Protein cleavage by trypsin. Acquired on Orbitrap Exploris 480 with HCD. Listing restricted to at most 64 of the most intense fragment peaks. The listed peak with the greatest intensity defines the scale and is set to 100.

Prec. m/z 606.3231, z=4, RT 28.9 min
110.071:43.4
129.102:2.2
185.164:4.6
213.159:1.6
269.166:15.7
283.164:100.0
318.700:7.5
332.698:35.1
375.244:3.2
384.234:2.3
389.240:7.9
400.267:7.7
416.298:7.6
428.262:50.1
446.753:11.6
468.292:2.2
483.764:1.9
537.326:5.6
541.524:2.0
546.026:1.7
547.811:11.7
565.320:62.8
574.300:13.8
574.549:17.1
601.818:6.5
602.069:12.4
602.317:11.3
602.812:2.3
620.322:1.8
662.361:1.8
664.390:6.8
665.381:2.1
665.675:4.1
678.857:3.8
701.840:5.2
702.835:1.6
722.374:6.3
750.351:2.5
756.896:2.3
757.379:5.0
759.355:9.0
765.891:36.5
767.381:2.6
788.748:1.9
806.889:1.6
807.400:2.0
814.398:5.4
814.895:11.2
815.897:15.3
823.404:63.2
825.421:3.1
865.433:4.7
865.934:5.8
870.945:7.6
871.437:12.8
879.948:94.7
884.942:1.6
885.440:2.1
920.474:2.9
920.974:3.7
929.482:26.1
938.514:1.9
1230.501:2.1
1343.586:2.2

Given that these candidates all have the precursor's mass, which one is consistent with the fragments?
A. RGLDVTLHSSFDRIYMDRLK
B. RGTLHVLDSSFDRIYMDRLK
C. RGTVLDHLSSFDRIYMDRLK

Answer: B
Totals of matched b and y ions: 9 for A, 19 for B and 9 for C.

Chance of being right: 0.99
Matched peaks: 416.298: y3, 662.361: y5, 825.421: y6, 938.514: y7, 547.811: y8^2, 678.857: y10^2, 722.374: y11^2, 765.891: y12^2, 823.404: y13^2, 879.948: y14^2, 929.482: y15^2, 665.675: y16^3, 428.262: b4, 565.320: b5, 283.164: b5^2, 664.390: b6, 332.698: b6^2, 389.240: b7^2, 446.753: b8^2, 129.102: y1-18, 757.379: y12-17^2, 814.398: y13-18^2, 814.895: y13-17^2, 870.945: y14-18^2, 871.437: y14-17^2, 920.474: y15-18^2, 920.974: y15-17^2, 400.267: a4, 537.326: a5, 601.818: precursor-18^4, 602.069: precursor-17^4, 185.164: internal VL-28, 213.159: internal VL, 110.071: immonium H, 602.317: precursor-17^4 M+1